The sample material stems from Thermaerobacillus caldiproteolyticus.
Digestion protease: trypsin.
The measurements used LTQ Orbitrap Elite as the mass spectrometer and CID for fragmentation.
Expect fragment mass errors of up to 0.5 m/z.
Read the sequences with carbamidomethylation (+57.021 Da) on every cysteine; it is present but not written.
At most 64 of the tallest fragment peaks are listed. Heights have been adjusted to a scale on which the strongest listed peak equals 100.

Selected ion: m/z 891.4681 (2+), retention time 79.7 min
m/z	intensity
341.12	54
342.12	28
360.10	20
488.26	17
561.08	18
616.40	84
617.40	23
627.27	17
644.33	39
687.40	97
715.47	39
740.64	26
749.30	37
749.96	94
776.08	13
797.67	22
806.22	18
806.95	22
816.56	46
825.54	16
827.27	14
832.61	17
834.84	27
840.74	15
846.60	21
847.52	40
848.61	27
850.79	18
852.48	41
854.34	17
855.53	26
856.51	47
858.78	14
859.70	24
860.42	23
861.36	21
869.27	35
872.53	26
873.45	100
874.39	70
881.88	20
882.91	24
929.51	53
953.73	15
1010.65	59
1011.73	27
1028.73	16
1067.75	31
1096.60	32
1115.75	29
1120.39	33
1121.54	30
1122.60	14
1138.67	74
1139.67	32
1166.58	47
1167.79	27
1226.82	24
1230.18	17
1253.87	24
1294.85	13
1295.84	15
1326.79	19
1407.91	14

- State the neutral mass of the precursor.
  The neutral mass is 1780.922 Da, from (m/z − 1.00728) × 2.

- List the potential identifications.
  LGNPFDQGTHVGAIISR
Conf.: confident

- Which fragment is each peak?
  616.40 = y(6); 1138.67 = y(11); 1010.65 = y(10); 1166.58 = b(11); 852.48 = y(8); 715.47 = y(7); 644.33 = b(6); 749.30 = y(14)++; 1139.67 = y(11) iso1; 1011.73 = y(10) iso1; 617.40 = y(6) iso1; 488.26 = y(4); 627.27 = b(6)-NH3

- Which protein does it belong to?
  Betaine-aldehyde dehydrogenase (HNR31_001947, A0A7V9Z738), residues 327 to 343.

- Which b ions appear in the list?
  b6 and b11.

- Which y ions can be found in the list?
  y4, y6, y7, y8, y10, y11 and y14.

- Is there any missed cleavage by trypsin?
  No.